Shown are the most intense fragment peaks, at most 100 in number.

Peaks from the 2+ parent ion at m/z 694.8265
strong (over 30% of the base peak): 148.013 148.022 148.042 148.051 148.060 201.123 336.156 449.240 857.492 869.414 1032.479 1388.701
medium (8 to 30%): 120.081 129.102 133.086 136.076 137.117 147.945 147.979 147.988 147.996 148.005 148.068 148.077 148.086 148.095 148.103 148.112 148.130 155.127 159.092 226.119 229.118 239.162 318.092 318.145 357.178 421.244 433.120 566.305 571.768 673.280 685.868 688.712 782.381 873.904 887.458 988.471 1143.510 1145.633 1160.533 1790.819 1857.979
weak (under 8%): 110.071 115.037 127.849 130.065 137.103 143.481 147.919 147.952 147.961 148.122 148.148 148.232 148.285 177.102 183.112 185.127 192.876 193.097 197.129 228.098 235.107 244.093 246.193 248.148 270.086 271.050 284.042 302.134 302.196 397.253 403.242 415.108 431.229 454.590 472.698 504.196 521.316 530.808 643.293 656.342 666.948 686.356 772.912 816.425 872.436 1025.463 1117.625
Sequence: DLQYSTDYTFK(+8), 0.99
Molecular formula: C57[13C]6H89N11[15N]2O22 | Matched intensity: 25% | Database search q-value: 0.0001 | Protein match: Receptor-type tyrosine-protein phosphatase C (PTPRC, P08575) | Protein positions: 543-553 | Species: Homo sapiens | Precursor neutral mass: 1387.638 Da
Assignments:
155.13	y1
302.20	y2
403.24	y3
566.31	y4
782.38	y6
869.41	y7
1032.48	y8
1160.53	y9
229.12	b2
357.18	b3
137.12	y1-H2O
1143.51	y9-NH3
571.77	y9-H2O^2
201.12	a2
120.08	immonium F
136.08	immonium Y

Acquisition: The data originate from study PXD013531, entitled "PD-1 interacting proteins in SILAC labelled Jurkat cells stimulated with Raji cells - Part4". Sample: Homo sapiens. Digestion was done with trypsin. For these measurements the instrument was Orbitrap Fusion Lumos. The peak lists were processed by MaxQuant, which moves fragments of known charge to their 1+ m/z.